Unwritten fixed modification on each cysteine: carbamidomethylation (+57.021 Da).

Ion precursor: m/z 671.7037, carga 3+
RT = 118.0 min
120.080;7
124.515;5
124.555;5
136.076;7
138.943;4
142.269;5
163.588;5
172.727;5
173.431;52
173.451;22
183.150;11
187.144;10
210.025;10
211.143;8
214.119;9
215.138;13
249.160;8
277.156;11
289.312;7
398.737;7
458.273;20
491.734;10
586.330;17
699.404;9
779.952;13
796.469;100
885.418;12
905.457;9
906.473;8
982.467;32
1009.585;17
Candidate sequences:
1. YLMLGQQAVGGVPIQPSVR | probable, 90%
Modified residues: none; Elemental formula: C90H149N25O25S; Calculated monoisotopic mass: 2012.0877 Da; Mass error: +0.8 ppm; Backbone bonds with an ion: 7 of 18; Taxon: Mus musculus; Precursor neutral mass: 2012.089 Da; Stretches of unproven order: Y1-L2, M3-A8, G10-V12, P16-R19
Explained peaks: y4 at 458.273, y5 at 586.330, y6 at 699.404, y7 at 796.469, y7(2+) at 398.737, y10 at 1009.585, b2 at 277.156, b8 at 905.457, a2 at 249.160, internal PI-28 at 183.150, internal PI at 211.143, internal VGG at 214.119, Imm-Y at 136.076

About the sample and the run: Taxon: Mus musculus. Peptides were produced with trypsin as the protease. Fragmentation technique: HCD.